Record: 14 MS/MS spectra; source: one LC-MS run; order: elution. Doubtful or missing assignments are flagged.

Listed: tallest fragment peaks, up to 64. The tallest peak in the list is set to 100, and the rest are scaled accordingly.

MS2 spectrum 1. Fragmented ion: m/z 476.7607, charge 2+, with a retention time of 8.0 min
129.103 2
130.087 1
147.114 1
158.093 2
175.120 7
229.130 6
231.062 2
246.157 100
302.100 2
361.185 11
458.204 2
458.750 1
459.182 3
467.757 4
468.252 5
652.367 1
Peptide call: QTAEFTKK
Confidence: moderate, 70%
Explained peaks:
129.103,y1-H2O
130.087,y1-NH3
147.114,y1
467.757,precursor-H2O(2+)
468.252,precursor-NH3(2+)
652.367,y5

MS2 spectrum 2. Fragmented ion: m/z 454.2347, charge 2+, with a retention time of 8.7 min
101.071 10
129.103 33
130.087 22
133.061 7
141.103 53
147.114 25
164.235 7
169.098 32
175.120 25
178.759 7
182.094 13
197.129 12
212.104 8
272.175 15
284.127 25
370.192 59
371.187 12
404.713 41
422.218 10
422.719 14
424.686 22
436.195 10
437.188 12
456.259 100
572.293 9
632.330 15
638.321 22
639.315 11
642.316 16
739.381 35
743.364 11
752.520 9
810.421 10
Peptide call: PAPADPSPR
Confidence: high, 90%
Explained peaks:
141.103,a2
169.098,b2
175.120,y1
272.175,y2
284.127,int PAD
370.192,y7(2+)
456.259,y4
642.316,y6
739.381,y7
810.421,y8

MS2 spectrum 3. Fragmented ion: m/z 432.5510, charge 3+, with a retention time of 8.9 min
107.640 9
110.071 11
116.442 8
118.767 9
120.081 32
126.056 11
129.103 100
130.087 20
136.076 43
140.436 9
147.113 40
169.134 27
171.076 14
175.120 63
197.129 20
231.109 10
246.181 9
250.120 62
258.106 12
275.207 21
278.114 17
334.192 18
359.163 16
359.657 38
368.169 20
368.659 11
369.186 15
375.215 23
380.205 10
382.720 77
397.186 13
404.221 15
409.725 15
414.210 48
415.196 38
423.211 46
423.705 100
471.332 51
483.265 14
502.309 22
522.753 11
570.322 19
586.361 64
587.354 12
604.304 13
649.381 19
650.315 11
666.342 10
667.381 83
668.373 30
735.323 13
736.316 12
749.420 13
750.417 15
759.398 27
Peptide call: none found

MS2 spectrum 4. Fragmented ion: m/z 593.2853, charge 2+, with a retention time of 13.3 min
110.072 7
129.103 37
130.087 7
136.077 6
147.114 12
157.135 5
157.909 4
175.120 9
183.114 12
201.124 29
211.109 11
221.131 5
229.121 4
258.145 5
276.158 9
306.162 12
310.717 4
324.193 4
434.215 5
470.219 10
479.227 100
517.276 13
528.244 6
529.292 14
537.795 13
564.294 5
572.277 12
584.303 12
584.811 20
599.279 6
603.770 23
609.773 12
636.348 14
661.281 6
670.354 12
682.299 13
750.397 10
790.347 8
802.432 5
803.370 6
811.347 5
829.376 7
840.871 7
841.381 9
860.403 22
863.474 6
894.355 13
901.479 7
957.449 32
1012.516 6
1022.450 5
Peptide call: no peptide assigned

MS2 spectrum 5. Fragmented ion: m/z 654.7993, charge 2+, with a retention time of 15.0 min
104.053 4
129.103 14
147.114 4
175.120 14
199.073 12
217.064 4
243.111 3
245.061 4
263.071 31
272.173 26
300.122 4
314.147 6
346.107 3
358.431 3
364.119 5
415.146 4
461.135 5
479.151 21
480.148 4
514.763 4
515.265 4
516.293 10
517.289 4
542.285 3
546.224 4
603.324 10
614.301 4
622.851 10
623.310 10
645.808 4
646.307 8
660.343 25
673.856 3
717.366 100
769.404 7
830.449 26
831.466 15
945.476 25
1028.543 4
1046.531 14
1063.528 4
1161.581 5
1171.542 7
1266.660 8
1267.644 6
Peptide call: DM[+15.9949]TEEAALQER
Confidence: very low, 30%
Explained peaks:
104.053,immonium M
175.120,y1
199.073,b2-CH4SO
245.061,b2-H2O
263.071,b2
300.122,b3-CH4SO
346.107,b3-H2O
364.119,b3
945.476,y8
Probable co-eluting peptide: M[+15.9949]NTDLGGSGGNLR (2+), giving y5 516.293, y6 603.324, y7 660.343, y8 717.366, y9 830.449, y11 1046.531

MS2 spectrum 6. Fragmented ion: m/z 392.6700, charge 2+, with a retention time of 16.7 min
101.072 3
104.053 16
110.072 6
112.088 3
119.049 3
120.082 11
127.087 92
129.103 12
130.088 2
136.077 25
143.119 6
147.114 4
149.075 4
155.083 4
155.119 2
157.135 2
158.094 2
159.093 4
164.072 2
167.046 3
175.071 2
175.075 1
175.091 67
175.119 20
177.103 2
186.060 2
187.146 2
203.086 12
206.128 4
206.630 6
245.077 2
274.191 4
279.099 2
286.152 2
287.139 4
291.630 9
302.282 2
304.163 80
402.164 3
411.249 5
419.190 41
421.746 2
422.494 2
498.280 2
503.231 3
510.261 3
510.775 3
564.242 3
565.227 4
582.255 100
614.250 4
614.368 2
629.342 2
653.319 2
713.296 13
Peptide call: none found

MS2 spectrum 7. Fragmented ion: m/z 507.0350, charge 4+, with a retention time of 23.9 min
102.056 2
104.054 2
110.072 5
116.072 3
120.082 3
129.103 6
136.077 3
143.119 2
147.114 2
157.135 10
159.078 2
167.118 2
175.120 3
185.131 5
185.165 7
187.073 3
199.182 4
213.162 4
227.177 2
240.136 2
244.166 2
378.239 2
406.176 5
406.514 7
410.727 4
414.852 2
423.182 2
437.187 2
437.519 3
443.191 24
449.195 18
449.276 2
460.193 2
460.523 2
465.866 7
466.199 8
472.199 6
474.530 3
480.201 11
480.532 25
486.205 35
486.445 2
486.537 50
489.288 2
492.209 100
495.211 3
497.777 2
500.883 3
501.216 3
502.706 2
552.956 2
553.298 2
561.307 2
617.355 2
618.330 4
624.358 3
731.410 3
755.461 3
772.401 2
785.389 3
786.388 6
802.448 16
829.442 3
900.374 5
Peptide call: ALALLEGHGQAALYHVHPK
Confidence: low, 45%
Explained peaks:
102.056,immonium E
110.072,immonium H
129.103,y1-H2O
136.077,immonium Y
147.114,y1
157.135,a2
167.118,b2-H2O
185.131,b2
244.166,y2
552.956,y15(3+)
617.355,y5
772.401,y14(2+)

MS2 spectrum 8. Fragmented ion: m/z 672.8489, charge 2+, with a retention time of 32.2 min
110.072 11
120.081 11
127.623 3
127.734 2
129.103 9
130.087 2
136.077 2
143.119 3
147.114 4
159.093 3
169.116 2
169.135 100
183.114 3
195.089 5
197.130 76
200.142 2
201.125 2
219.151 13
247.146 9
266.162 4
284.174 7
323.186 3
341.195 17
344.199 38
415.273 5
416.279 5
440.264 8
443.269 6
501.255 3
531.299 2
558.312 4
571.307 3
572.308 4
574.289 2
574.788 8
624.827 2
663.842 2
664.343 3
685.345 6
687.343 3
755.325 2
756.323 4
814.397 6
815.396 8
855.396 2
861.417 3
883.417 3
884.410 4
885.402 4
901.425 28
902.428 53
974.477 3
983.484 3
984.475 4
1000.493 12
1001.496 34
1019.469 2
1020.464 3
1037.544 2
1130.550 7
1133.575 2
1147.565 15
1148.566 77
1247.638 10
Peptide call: unknown

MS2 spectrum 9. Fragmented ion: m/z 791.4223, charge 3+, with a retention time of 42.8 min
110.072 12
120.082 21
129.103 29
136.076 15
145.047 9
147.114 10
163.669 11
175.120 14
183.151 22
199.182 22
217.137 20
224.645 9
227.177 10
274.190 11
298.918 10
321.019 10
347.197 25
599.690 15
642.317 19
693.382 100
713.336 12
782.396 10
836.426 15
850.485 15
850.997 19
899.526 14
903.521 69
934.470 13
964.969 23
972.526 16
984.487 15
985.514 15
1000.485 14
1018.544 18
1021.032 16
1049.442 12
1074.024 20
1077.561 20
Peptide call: MLGPGWAATVIDAADPIPANVHR
Confidence: high, 85%
Explained peaks:
110.072,immonium H
175.120,y1
217.137,a2
347.197,y6(2+)
642.317,b6
693.382,y6
713.336,b7
903.521,y8
984.487,b10
1018.544,y9

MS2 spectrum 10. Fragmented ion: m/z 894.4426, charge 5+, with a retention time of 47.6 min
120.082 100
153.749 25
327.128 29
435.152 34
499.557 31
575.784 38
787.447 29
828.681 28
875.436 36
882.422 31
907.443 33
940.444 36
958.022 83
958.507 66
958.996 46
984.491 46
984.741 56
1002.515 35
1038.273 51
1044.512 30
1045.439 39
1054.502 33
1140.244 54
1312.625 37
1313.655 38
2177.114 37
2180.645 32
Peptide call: no reliable match

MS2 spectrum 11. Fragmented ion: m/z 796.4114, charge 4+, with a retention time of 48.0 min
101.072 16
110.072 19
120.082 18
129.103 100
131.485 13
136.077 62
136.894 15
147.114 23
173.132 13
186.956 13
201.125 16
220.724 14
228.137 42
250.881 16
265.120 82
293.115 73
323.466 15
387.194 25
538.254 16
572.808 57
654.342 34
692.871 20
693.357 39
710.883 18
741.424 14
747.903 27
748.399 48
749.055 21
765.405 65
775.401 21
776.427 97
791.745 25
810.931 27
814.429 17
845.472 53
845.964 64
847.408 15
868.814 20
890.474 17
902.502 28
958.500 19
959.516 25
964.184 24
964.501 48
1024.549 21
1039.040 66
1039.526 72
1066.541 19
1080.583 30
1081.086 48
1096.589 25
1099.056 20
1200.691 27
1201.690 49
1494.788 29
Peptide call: YEADTVWKLPAEGVEPEFDKLLSMTVSK
Confidence: low, 60%
Explained peaks:
120.082,immonium F
129.103,y1-H2O
136.077,immonium Y
147.114,y1
265.120,a2
293.115,b2
693.357,b12-H2O(2+)
747.903,y13(2+)
748.399,y7-NH3
765.405,y7
890.474,y16(2+)
964.184,y26(3+)
1039.040,y19(2+)
1494.788,y13

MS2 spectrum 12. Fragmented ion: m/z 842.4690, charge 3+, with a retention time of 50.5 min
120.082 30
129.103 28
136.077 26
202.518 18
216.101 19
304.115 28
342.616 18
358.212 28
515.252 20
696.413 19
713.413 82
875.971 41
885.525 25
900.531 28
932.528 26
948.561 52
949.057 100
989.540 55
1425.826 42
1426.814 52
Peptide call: DATNLDPFLLPPERIPSLFLEK
Confidence: low, 60%
Explained peaks:
120.082,immonium F
129.103,y1-H2O
358.212,int PFL
515.252,b5
713.413,y12(2+)
948.561,y16(2+)
949.057,y16(2+) isotope
1425.826,y12

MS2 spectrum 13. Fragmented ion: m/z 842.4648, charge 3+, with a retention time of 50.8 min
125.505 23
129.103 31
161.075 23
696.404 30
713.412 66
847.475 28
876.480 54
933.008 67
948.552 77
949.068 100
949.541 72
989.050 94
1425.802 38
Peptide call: DATNLDPFLLPPERIPSLFLEK
Confidence: low, 60%
Explained peaks:
129.103,y1-H2O
713.412,y12(2+)
948.552,y16(2+)
1425.802,y12

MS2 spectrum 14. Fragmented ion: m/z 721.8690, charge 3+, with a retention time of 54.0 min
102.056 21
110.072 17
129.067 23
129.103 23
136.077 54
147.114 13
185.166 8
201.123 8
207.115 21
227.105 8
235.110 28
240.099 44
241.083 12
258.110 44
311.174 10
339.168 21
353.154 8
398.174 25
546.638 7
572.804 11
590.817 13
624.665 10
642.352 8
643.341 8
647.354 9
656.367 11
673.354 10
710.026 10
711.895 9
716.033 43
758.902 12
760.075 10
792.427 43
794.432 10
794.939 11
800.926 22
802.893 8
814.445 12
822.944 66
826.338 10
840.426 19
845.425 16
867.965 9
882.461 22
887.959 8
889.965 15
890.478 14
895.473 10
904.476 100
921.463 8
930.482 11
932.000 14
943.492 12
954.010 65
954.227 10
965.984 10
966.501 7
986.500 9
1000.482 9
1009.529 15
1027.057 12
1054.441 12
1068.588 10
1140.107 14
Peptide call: no reliable match

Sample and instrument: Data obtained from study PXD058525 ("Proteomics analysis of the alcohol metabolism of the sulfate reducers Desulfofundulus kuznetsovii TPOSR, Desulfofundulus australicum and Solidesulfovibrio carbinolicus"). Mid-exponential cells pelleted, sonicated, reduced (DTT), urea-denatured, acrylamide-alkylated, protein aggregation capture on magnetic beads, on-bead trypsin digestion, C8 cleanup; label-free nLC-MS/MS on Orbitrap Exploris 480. Cleavage enzyme: trypsin. How were the spectra acquired? On Orbitrap Exploris 480, using HCD.